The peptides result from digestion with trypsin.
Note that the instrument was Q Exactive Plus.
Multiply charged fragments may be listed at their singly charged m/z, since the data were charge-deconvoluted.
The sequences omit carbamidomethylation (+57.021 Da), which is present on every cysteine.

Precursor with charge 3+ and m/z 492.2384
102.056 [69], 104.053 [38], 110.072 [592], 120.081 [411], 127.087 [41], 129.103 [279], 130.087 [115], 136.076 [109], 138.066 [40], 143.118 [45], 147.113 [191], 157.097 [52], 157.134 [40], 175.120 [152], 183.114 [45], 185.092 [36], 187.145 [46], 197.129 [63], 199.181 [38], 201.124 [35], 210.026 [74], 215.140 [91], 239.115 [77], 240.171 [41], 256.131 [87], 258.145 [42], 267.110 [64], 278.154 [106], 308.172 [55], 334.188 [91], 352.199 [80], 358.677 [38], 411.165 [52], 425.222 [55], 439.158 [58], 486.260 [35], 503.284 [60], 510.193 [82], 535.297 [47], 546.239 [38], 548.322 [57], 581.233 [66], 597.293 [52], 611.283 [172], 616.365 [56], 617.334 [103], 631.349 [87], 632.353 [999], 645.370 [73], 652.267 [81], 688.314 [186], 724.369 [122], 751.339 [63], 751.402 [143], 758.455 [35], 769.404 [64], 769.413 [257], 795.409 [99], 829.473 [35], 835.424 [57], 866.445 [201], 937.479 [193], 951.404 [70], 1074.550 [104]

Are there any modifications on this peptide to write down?
No, none to report.

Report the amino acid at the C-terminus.
K, that is, lysine.

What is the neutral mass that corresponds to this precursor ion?
First m/z − 1.00728, then × 3: 1473.693 Da.

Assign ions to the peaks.
y(1)+ = 147.113, y(2)+ = 278.154, y(3)+ = 425.222, y(5)+ = 611.283, y(6)+ = 724.369, y(7)+ = 795.409, y(8)+ = 866.445, y(9)+ = 937.479, y(10)+ = 1074.550, y(13)++ = 688.314, b(2)+ = 157.097, b(8)+ = 751.339, y(1)-NH3+ = 130.087, a(2)+ = 129.103, internal-EH-CO = 239.115, internal-EH = 267.110, internal-GDEH = 439.158, Imm-E = 102.056, Imm-M = 104.053, Imm-H = 110.072, Imm-F = 120.081

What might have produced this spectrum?
VGDEHAAALGEFMK
Probability correct: 0.99
Lower-ranked matches: -

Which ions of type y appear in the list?
y1, y2, y3, y5, y6, y7, y8, y9, y10 and y13.

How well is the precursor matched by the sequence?
The calculated m/z comes out at 492.2380, for an error of +0.8 ppm.

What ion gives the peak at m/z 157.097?
The peak at m/z 157.097 is b(2)+: the first 2 residues (VG), charge 1+.

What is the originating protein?
Low specificity L-threonine aldolase (DP202_15835, A0A330G877), residues 282 to 295; the same sequence is also encoded elsewhere (other genes: 1).